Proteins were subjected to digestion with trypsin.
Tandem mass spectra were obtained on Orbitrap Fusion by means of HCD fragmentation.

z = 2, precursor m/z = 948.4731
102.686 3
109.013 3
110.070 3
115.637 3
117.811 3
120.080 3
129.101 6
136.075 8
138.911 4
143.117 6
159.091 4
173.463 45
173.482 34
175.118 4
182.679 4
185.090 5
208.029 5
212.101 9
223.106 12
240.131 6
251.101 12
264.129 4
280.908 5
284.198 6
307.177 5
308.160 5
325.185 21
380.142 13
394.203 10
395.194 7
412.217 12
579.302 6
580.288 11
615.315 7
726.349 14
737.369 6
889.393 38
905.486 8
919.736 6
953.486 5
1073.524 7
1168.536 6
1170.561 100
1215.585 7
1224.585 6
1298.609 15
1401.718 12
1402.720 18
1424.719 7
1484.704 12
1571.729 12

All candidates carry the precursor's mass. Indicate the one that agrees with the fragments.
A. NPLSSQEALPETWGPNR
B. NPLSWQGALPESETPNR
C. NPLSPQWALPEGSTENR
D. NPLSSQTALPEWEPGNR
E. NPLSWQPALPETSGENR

E; NPLSWQPALPETSGENR. The counts of b and y ions that match are 6 for A, 9 for B, 8 for C, 6 for D and 11 for E.

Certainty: 0.90
Fragment assignments: [(159.091, "immonium W"), (175.118, "y1"), (212.101, "b2"), (307.177, "b3-H2O"), (308.160, "b3-NH3"), (325.185, "b3"), (394.203, "b4-H2O"), (395.194, "b4-NH3"), (412.217, "b4"), (580.288, "b5-H2O"), (726.349, "b6"), (889.393, "y8"), (1073.524, "y10"), (1170.561, "y11"), (1298.609, "y12"), (1484.704, "y13"), (1571.729, "y14")]